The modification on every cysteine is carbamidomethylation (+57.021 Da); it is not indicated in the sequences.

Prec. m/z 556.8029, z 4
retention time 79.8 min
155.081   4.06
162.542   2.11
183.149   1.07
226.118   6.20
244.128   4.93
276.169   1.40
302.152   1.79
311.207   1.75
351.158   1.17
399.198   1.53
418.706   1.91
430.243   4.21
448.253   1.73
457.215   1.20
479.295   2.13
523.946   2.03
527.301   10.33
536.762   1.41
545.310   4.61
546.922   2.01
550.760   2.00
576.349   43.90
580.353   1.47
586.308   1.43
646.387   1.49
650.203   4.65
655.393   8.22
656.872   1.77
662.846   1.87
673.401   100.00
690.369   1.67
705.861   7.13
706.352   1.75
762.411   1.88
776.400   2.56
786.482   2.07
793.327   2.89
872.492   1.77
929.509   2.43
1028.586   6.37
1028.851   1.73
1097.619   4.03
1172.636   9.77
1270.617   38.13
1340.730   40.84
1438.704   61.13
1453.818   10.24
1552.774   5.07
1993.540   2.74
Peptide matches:
* DKS(+79.97)PERPPLLGPALPPGFKK (very likely)
Modifications: phosphorylation on S3
Calculated mass: 2223.1817 Da
Precursor error: +0.4 ppm
Matched intensity: 79%
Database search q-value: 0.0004
Source protein: GPALPP motifs-containing protein 1 (gpalpp1, A0A6P6QA80)
Location: 113-132
Measured neutral mass: 2223.182 Da
Residues the ladder does not order: D1-K2, S3-R6, P7-L9, L10-G11, P12-A13, G17-K20
Labelled peaks: {"y6": 673.401, "b13": 1438.704, "y5": 576.349, "b13-H3PO4": 1340.730, "b11": 1270.617, "b14-H3PO4": 1453.818, "b11-H3PO4": 1172.636, "b2-H2O": 226.118, "b2": 244.128, "internal PGFK": 430.243, "internal GP": 155.081, "b6": 793.327, "b14 2+": 776.400, "y4": 479.295, "y7": 786.482, "b9 2+": 550.760, "internal PGF": 302.152, "internal PPGF": 399.198, "internal FK": 276.169}

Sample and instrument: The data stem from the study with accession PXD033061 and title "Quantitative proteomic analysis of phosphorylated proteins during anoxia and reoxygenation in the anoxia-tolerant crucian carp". Organism(s): Carassius carassius. Conditions of this sample: material: brain; extract: phosphopeptides (TiO2 enrichment). Cleaved with trypsin. Instrument: Q Exactive.